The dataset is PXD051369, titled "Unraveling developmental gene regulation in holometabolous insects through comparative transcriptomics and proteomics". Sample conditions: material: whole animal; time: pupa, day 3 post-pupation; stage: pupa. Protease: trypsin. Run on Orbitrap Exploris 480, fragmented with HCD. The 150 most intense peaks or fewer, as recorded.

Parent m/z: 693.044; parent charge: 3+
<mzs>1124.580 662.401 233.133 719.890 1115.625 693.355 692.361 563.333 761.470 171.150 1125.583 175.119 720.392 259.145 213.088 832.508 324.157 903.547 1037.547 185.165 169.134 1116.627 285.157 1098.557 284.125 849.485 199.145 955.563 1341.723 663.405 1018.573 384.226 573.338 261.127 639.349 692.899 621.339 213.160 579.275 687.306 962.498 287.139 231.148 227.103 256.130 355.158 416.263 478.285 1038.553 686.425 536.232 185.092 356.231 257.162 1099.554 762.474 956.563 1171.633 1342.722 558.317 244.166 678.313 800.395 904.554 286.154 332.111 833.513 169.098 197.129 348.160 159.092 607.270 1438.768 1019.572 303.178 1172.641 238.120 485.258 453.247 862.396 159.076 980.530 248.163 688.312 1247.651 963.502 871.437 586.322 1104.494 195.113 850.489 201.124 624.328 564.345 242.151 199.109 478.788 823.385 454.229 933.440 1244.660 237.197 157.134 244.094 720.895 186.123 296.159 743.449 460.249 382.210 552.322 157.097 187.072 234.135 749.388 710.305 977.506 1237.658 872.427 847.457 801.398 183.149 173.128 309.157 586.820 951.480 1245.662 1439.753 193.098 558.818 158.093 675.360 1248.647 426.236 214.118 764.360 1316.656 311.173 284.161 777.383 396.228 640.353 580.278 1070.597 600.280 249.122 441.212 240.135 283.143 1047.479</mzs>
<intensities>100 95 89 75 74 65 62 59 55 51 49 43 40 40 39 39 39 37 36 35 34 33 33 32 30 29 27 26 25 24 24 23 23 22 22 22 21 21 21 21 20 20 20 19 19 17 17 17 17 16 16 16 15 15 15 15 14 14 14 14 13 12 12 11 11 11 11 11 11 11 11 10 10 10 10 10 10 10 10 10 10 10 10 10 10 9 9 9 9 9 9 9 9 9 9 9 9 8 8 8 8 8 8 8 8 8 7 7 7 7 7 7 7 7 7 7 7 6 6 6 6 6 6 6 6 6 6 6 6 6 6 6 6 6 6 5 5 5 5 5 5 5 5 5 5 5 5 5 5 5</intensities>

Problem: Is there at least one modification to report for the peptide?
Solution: No, there is none to report.

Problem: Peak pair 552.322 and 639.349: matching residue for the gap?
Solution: Gap 87.027: serine (S), residue mass 87.032.

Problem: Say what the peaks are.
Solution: 662.401 -> y5 | 719.890 -> y13²⁺ | 1115.625 -> y10 | 563.333 -> y4 | 761.470 -> y6 | 171.150 -> a2 | 175.119 -> y1 | 720.392 -> y13²⁺ M+1 | 832.508 -> y7 | 324.157 -> int. PPE | 903.547 -> y8 | 1116.627 -> y10 M+1 | 285.157 -> int. VGGA | 284.125 -> int. PDA | 199.145 -> b2 | 1341.723 -> y12 | 663.405 -> y5 M+1 | 1018.573 -> y9 | 384.226 -> b5 | 639.349 -> b8 | 621.339 -> b8-H2O | 962.498 -> b11 | 256.130 -> int. PAS | 416.263 -> y3 | 356.231 -> a5 | 762.474 -> y6 M+1 | 1342.722 -> y12 M+1 | 558.317 -> y10²⁺ | 904.554 -> y8 M+1 | 286.154 -> y2-NH3 | 833.513 -> y7 M+1 | 607.270 -> int. PPEPDA | 1438.768 -> y13 | 1019.572 -> y9 M+1 | 303.178 -> y2 | 238.120 -> int. PAS-H2O | 980.530 -> y20-H2O²⁺ | 963.502 -> b11 M+1 | 242.151 -> int. AAV | 454.229 -> int. PDAAV | 1244.660 -> y11 | 720.895 -> y13²⁺ M+2 | 552.322 -> b7 | 847.457 -> y16²⁺ | 1245.662 -> y11 M+1 | 558.818 -> y10²⁺ M+1 | 158.093 -> y1-NH3 | 214.118 -> int. VGG | 1316.656 -> b15 | 640.353 -> b8 M+1 | 240.135 -> int. APA | 283.143 -> int. GGAP

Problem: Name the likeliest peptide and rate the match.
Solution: VVGGAPASPPEPDAAVVFIQR, 99%

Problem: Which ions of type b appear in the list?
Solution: b2, b5, b7, b8, b11 and b15.

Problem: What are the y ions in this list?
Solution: y1, y2, y3, y4, y5, y6, y7, y8, y9, y10, y11, y12, y13 and y16.

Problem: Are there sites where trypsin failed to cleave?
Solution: Zero.

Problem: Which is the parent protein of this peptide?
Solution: Carboxylesterase (732947, Q1HQ05), residues 21 to 41.